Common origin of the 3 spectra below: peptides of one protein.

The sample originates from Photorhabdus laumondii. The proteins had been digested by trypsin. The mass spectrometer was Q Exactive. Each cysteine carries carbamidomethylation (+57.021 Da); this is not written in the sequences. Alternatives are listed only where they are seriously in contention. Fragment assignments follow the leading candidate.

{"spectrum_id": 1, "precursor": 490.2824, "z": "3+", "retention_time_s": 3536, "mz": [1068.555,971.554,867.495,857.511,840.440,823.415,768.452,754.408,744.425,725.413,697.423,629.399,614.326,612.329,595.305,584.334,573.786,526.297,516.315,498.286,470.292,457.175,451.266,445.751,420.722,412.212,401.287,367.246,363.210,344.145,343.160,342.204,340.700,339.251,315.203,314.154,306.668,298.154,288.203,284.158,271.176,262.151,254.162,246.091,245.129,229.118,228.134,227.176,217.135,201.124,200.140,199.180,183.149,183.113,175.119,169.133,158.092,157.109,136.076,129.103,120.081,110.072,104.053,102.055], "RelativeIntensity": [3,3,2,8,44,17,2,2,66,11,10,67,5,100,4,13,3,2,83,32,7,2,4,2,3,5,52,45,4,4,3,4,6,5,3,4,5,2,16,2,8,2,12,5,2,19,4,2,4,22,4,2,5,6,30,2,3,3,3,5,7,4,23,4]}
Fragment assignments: 175.119 -> y1 | 288.203 -> y2 | 401.287 -> y3 | 516.315 -> y4 | 629.399 -> y5 | 315.203 -> y5++ | 744.425 -> y6 | 857.511 -> y7 | 971.554 -> y8 | 254.162 -> b2 | 367.246 -> b3 | 498.286 -> b4 | 612.329 -> b5 | 306.668 -> b5++ | 725.413 -> b6 | 363.210 -> b6++ | 840.440 -> b7 | 420.722 -> b7++ | 1068.555 -> b9 | 157.109 -> y1-H2O | 158.092 -> y1-NH3 | 271.176 -> y2-NH3 | 595.305 -> b5-NH3 | 298.154 -> b5-NH3++ | 823.415 -> b7-NH3 | 412.212 -> b7-NH3++ | 339.251 -> a3 | 470.292 -> a4 | 584.334 -> a5 | 697.423 -> a6 | 199.180 -> LL-CO internal | 200.140 -> NL-CO internal | 201.124 -> LD-CO internal | 217.135 -> IM-CO internal | 227.176 -> LL internal | 228.134 -> NL internal | 229.118 -> LD internal | 245.129 -> IM internal | 246.091 -> MN internal | 342.204 -> LDL internal | 343.160 -> NLD internal | 344.145 -> DLD internal | 104.053 -> M immonium
Assignment: RPIMNLDLDLLR
Match probability: 99%

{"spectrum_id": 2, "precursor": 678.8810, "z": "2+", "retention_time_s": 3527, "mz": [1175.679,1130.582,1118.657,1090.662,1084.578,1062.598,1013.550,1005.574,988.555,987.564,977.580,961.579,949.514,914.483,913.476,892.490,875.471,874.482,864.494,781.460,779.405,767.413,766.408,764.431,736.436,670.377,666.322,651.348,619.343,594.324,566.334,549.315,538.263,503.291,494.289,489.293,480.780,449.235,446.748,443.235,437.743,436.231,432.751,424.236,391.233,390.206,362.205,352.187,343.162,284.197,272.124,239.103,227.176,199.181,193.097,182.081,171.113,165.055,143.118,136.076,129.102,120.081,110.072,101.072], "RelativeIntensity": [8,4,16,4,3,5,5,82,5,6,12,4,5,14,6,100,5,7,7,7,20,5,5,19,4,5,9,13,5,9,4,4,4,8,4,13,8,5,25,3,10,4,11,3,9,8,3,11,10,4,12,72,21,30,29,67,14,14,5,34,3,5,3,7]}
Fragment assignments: 182.081 -> y1 | 239.103 -> y2 | 352.187 -> y3 | 1130.582 -> y10 | 227.176 -> b2 | 594.324 -> b5 | 651.348 -> b6 | 764.431 -> b7 | 892.490 -> b8 | 446.748 -> b8++ | 1005.574 -> b9 | 503.291 -> b9++ | 1118.657 -> b10 | 1175.679 -> b11 | 874.482 -> b8-H2O | 875.471 -> b8-NH3 | 437.743 -> b8-H2O++ | 987.564 -> b9-H2O | 988.555 -> b9-NH3 | 494.289 -> b9-H2O++ | 199.181 -> a2 | 566.334 -> a5 | 736.436 -> a7 | 864.494 -> a8 | 977.580 -> a9 | 1090.662 -> a10 | 143.118 -> GL-CO internal | 171.113 -> GL internal | 284.197 -> LLG internal | 436.231 -> HGLQ internal | 101.072 -> Q immonium | 110.072 -> H immonium | 136.076 -> Y immonium
Assignment: LLTEHGLQLLGY
Match probability: 99%

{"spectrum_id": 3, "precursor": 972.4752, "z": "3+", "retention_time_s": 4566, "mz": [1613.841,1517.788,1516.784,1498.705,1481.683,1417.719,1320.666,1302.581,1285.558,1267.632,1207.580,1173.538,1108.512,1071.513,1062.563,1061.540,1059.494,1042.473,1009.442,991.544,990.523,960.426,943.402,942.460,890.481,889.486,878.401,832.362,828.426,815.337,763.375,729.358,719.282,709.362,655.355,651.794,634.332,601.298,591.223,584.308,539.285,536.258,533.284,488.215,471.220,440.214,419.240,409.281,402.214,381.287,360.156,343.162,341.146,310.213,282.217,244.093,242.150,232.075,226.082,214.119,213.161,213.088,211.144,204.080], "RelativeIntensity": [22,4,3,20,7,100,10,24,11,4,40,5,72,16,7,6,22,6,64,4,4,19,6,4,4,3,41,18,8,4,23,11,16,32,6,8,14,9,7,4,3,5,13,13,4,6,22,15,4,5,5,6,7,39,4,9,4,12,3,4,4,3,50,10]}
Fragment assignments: 419.240 -> y3 | 533.284 -> y4 | 634.332 -> y5 | 763.375 -> y6 | 878.401 -> y7 | 1009.442 -> y8 | 1108.512 -> y9 | 1207.580 -> y10 | 1320.666 -> y11 | 1417.719 -> y12 | 709.362 -> y12++ | 1516.784 -> y13 | 1613.841 -> y14 | 232.075 -> b2 | 591.223 -> b5 | 719.282 -> b6 | 832.362 -> b7 | 960.426 -> b8 | 1059.494 -> b9 | 1173.538 -> b10 | 1302.581 -> b11 | 1498.705 -> b13 | 402.214 -> y3-NH3 | 815.337 -> b7-NH3 | 943.402 -> b8-NH3 | 1042.473 -> b9-NH3 | 1285.558 -> b11-NH3 | 1481.683 -> b13-NH3 | 204.080 -> a2 | 211.144 -> PL internal | 213.088 -> PD internal | 213.161 -> LV internal | 214.119 -> VN internal | 226.082 -> NE-H2O internal | 242.150 -> QL internal | 244.093 -> NE internal | 310.213 -> VPL internal | 341.146 -> NEP internal | 343.162 -> VNE internal | 360.156 -> PDF internal | 409.281 -> VPLV internal | 440.214 -> VNEP internal | 471.220 -> QVNE internal | 488.215 -> PDFQ internal | 601.298 -> PDFQL internal | 655.355 -> PLVVMD internal | 729.358 -> PDFQLQ internal | 1517.788 -> y13 13C
Assignment: CAPDFQLQVNEPVPLVVMDETNPFR
Match probability: 99%

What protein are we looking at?
Transcriptional regulator LrhA (lrhA, A0A6L9JNX2).

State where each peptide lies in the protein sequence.
RPIMNLDLDLLR (6-17), LLTEHGLQLLGY (66-77), CAPDFQLQVNEPVPLVVMDETNPFR (175-199).

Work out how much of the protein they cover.
The coverage comes to 49 of 309 residues, or 16%.